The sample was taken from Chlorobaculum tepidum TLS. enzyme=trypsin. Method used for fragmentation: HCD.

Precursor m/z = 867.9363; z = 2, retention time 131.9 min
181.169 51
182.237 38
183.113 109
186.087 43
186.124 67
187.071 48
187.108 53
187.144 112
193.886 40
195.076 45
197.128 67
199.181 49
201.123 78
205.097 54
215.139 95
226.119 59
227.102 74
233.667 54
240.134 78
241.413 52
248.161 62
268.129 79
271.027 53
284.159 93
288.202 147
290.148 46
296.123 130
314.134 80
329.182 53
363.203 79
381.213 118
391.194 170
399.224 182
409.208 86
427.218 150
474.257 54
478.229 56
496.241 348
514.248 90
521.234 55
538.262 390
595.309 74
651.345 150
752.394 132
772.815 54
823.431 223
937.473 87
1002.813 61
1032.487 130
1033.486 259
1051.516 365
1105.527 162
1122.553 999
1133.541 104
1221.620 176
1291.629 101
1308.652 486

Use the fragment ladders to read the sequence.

The precursor at m/z 867.9363, charge 2+, has a neutral mass of 1733.858 Da.

y ions, from the C-terminus, starting at water plus a proton (19.018):
y2 290.148: +271.130 = tentatively D + R, order unknown
y3 391.194: +101.046 = T
y4 538.262: +147.068 = F
y5 651.345: +113.083 = L/I
y6 752.394: +101.049 = T
y7 823.431: +71.037 = A
y8 937.473: +114.042 = N
y9 1051.516: +114.043 = N
y10 1122.553: +71.037 = A
y11 1221.620: +99.067 = V
y12 1308.652: +87.032 = S
From the final y ion to the full peptide (MH+): 426.21 = a gap (residues unknown)

b-ion ladder, read starting at the N-terminus, from a single proton (1.007):
b ion 314.134: +313.127 = a gap (residues unknown)
b ion 427.218: +113.084 = L/I
b ion 514.248: +87.030 = S

Result: {313.127}LSVANNATLFT{271.130}, incomplete where a mass is shown. Read L as L or I.

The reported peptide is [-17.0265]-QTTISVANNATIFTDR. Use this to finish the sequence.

The gap of 313.127 is [-17.0265]-QTT, calculated 313.127.
The gap of 271.130 is DR, calculated 271.128.
The whole peptide comes to 1733.858 Da, against 1733.858 measured.

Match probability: 0.99
Peak annotations:
mz,ion
1122.553,y10
1308.652,y12
538.262,y4
1051.516,y9
496.241,b5-H2O
823.431,y7
399.224,a4
1221.620,y11
391.194,y3
1105.527,y10-NH3
427.218,b4
651.345,y5
752.394,y6
296.123,b3-H2O
187.144,int TI-CO
183.113,int IS-H2O
1291.629,y12-NH3
215.139,int TI
514.248,b5
937.473,y8
409.208,b4-H2O
314.134,b3
201.123,int IS
595.309,b6-H2O
197.128,int TI-H2O
521.234,y4-NH3
187.108,int SV
290.148,y2
195.076,b2-H2O
186.087,int AN